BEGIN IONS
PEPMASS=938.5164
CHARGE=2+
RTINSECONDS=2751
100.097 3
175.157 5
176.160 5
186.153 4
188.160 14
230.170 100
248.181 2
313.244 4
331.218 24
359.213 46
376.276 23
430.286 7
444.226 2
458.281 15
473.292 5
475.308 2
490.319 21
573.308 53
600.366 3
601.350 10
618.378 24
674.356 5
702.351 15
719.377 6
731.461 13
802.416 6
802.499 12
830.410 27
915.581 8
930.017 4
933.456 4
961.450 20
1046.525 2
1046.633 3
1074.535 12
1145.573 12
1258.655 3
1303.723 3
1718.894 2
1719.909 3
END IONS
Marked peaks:
y1 +K[TMT6plex]	376.276
y2 +N	490.319
y3 +Q	618.378
y4 +I	731.461
y5 +A	802.499
y6 +L	915.581
y9 +EQM	1303.723
b1 +[TMT6plex]-E	359.213
b2 +V	458.281
b3 +D	573.308
b4 +E	702.351
b5 +Q	830.410
b6 +M	961.450
b7 +L	1074.535
b8 +A	1145.573
b9 +I	1258.655
y2-NH3	473.292
y3-H2O	600.366
y3-NH3	601.350
a1	331.218
a2	430.286
a4	674.356
a5	802.416
a6	933.456
internal QMLA	444.226
cleaved tag	230.170
Top hit: [TMT6plex]-EVDEQMLAIQNK[TMT6plex]
Confidence in the match: 0.99
Molecular formula: C75[13C]8H140N18[15N]2O26S
Matched intensity: 89%
Bonds covered: 11 of 11
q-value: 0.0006
From protein: Tubulin beta-6 chain (Tubb6, Q922F4)
Protein positions: 325-336
Species: Mus musculus
Precursor neutral mass: 1875.018 Da

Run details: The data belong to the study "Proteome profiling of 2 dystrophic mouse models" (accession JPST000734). Material from Mus musculus was analysed. Conditions of this sample: strain: C57BL/6 background; material: tibialis anterior muscle; health: mixed: healthy and Duchenne muscular dystrophy models; multiplexed genotypes: wild type, mdx, mdx52 (3 mice each); fraction: IEF fraction 23. Cleavage enzyme: trypsin. Mass spectrometer Q Exactive, fragmentation HCD.